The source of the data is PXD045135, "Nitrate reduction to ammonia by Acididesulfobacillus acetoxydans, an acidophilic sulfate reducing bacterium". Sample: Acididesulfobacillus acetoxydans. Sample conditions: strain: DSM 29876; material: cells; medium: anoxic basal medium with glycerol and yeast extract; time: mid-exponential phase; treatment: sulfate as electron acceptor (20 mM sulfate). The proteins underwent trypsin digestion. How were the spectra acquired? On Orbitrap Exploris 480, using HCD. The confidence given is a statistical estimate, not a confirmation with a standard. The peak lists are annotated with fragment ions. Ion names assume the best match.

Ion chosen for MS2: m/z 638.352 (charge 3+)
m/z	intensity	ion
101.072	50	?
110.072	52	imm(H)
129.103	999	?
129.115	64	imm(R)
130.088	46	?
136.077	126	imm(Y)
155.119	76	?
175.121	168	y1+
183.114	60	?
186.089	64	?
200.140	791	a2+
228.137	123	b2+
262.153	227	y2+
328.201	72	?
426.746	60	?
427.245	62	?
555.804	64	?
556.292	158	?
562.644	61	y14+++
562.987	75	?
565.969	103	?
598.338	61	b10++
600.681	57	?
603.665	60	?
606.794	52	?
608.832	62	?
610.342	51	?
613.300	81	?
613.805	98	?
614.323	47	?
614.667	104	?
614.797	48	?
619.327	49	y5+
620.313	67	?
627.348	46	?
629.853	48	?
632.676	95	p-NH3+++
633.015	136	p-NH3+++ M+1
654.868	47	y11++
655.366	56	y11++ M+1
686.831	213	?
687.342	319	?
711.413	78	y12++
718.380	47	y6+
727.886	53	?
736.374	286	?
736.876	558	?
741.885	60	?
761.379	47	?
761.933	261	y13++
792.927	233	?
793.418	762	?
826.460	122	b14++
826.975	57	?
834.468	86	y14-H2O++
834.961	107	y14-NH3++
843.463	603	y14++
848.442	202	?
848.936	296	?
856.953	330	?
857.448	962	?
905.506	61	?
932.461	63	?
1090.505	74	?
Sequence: NIYTILRSPHVNKDSR
How sure: near certain
Formula: C83H137N27O25
Intensity explained: 32%
Backbone bonds with an ion: 8 of 15
Protein: Small ribosomal subunit protein uS10 (rpsJ, A0A8S0X3J1)
Species: Acididesulfobacillus acetoxydans
Neutral mass: 1912.034 Da
Residues the ladder does not order: N1-I2, L6-H10, N12-D14